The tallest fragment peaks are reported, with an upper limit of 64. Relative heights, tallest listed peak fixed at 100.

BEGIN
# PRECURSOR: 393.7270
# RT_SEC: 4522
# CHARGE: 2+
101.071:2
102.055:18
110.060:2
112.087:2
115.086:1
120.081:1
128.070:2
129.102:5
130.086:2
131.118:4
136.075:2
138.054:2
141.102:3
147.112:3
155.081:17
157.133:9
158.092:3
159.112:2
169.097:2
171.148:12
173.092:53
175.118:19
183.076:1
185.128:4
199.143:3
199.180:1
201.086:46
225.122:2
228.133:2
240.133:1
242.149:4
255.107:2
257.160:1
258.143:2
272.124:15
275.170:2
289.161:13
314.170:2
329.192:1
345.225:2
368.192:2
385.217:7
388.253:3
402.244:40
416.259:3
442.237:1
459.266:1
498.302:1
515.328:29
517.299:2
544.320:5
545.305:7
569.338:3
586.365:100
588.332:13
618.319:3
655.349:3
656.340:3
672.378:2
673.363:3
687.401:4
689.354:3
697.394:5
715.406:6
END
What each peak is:
y1 +R: 175.118
y2 +N: 289.161
y3 +I: 402.244
y4 +I: 515.328
y5 +A: 586.365
y6 +E: 715.406
b2 +AE: 201.086
b3 +A: 272.124
y1-17: 158.092
y4-17: 498.302
y5-17: 569.338
y6-18: 697.394
b2-18: 183.076
a2: 173.092
AI-28 internal: 157.133
AI internal: 185.128
IN internal: 228.133
EAI internal: 314.170
imm(E): 102.055
imm(R-17): 112.087
Potential peptides:
- AEAIINR (high, 99%)
Modifications: none | Elemental formula: C33H59N11O11 | Mass error: -0.1 ppm | Matched intensity: 71% | Cleavages seen: 6 of 6 | Observed mass: 785.439 Da | Residues whose order the peaks leave open: none

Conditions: Derived from Vibrio cholerae O1 biovar El Tor str. N16961. Recorded for this sample: material: cell lysate immunoprecipitate; genotype: wild type with SPA-tagged vcdP over-expression plasmid; treatment: anti-FLAG pull-down; medium: LB; time: mid-log phase. Proteolytic enzyme: trypsin. Instrument: Q Exactive Plus (fragmentation by HCD).